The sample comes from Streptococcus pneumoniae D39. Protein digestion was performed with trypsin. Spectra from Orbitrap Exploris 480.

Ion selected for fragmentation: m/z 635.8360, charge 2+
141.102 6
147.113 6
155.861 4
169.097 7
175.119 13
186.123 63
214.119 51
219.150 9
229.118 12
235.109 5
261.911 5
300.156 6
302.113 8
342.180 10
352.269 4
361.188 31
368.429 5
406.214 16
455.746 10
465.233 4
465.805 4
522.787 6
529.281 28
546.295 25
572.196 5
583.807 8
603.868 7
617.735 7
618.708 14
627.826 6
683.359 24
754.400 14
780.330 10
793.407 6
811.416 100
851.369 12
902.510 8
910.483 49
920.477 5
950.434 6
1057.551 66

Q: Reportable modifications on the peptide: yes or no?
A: No reportable modification.

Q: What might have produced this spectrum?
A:
  NVFVGAHGNSIR (confidence 99%)

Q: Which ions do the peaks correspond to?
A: 175.119 [y1] | 546.295 [y5] | 683.359 [y6] | 342.180 [y6++] | 754.400 [y7] | 811.416 [y8] | 406.214 [y8++] | 910.483 [y9] | 455.746 [y9++] | 1057.551 [y10] | 529.281 [y10++] | 214.119 [b2] | 361.188 [b3] | 793.407 [y8-H2O] | 186.123 [a2]

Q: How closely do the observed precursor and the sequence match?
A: Error -0.3 ppm vs. calculated m/z 635.8362.

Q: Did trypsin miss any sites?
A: No.